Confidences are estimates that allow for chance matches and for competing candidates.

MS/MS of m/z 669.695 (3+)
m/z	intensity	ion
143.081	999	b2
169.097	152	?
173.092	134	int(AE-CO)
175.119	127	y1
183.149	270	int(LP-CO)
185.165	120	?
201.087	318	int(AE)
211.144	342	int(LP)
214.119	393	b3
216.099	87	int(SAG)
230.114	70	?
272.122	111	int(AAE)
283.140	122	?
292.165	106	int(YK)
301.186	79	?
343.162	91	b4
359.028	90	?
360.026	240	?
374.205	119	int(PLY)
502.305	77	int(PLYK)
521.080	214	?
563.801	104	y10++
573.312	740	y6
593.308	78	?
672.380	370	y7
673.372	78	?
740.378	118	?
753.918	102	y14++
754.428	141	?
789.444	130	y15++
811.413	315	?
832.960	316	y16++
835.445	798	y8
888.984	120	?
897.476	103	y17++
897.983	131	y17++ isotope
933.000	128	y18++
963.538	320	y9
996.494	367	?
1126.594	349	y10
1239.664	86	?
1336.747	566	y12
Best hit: AAAESAGLPLYKYVGGVNAR - confident
Modifications: none | Molecular formula: C90H143N25O27 | Calculated mass: 2006.0585 Da | Explained intensity: 75% | Species: Caulobacter vibrioides | Precursor neutral mass: 2006.063 Da

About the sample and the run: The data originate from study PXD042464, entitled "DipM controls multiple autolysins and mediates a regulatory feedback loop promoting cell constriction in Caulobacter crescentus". The origin of the sample is Caulobacter vibrioides. Sample details: strain: NA1000 derivative; material: cells; extract: anti-FLAG co-immunoprecipitation after formaldehyde crosslinking. The digesting enzyme was trypsin. Note that the data were acquired on Q Exactive Plus with HCD fragmentation.